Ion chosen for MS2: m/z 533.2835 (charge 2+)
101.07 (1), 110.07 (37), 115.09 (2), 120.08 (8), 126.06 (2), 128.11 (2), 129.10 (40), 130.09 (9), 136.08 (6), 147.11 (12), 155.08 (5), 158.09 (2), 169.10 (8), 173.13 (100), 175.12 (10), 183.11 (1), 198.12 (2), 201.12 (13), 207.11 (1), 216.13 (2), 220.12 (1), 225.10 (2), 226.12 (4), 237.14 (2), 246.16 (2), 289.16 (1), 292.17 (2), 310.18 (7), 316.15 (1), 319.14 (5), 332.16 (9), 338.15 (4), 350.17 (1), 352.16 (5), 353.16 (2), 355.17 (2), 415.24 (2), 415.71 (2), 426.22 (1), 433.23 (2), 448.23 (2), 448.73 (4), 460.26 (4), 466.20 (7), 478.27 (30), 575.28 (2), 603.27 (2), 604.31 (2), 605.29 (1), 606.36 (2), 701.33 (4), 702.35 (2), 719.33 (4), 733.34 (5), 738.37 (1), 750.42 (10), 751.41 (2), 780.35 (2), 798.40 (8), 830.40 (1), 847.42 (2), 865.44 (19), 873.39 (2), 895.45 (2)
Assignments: 147.11 [y1] | 310.18 [y2] | 478.27 [y4] | 606.36 [y5] | 750.42 [y7] | 865.44 [y8] | 433.23 [y8++] | 201.12 [b2] | 129.10 [y1-H2O] | 130.09 [y1-NH3] | 292.17 [y2-H2O] | 460.26 [y4-H2O] | 183.11 [b2-H2O] | 738.37 [b8-H2O] | 173.13 [a2] | 169.10 [PA internal] | 198.12 [SK-H2O internal] | 216.13 [SK internal] | 332.16 [PAY internal] | 136.08 [immonium Y]
Sequences that fit:
#1 SLDGSKPAYK (prob. 99%)
PTMs: none | Elemental formula: C47H76N12O16 | Precursor error: +2.1 ppm | Cleavages seen: 6 of 9 | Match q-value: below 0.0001 | Protein match: Glucose-6-phosphate 1-dehydrogenase (NCU09111, Q7RV86) | Protein positions: 297-306 | Order not fixed by the main ion series: S1-L2, G4-S5, P7-A8

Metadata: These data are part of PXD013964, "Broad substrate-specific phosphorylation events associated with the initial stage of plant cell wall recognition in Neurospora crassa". The sample analysed here came from Neurospora crassa. Recorded for this sample: strain: FGSC 2489; genotype: wild type; medium: Vogel's salts, pre-grown on 2% sucrose; treatment: cellobiose; dose: 0.5%; time: 2 minute. The proteins had been digested by trypsin. Data acquired on Q Exactive.